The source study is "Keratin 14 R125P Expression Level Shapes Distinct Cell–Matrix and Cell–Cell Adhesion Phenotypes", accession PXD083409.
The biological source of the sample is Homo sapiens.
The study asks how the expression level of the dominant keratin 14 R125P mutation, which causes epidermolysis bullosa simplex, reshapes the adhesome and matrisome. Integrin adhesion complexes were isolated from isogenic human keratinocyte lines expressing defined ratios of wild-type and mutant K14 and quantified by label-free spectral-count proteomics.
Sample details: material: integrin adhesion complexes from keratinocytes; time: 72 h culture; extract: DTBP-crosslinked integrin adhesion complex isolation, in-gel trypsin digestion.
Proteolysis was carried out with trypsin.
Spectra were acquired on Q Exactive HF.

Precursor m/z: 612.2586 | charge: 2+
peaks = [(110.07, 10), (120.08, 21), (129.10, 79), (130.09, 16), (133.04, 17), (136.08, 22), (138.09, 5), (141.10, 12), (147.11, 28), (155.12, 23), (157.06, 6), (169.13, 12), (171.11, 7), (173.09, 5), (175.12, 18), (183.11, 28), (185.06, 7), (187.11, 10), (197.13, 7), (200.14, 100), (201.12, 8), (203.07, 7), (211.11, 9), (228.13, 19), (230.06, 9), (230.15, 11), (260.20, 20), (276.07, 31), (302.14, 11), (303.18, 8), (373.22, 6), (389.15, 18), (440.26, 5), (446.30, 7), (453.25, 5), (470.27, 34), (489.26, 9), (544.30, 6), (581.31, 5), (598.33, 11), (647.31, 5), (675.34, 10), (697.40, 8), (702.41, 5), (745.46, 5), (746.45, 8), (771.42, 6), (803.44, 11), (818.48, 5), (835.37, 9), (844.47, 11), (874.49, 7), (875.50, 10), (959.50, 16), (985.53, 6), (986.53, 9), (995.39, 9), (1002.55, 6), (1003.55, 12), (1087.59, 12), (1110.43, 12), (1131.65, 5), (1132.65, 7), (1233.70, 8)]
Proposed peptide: IDC(+57.02)C(+57.02)WGWAR
Confidence: 0.90
Theoretical neutral mass: 1222.5012 Da
Precursor mass error: +1.2 ppm
Backbone bonds with an ion: 6 of 8
Protein match: Nephronectin (NPNT, Q6UXI9)
Observed mass: 1222.503 Da
Assignments:
* 133.04 = Imm-C(cam)
* 175.12 = y1
* 201.12 = a2
* 211.11 = b2-H2O
* 389.15 = b3
* 489.26 = y4
* 675.34 = y5
* 835.37 = y6
* 995.39 = y7
* 1110.43 = y8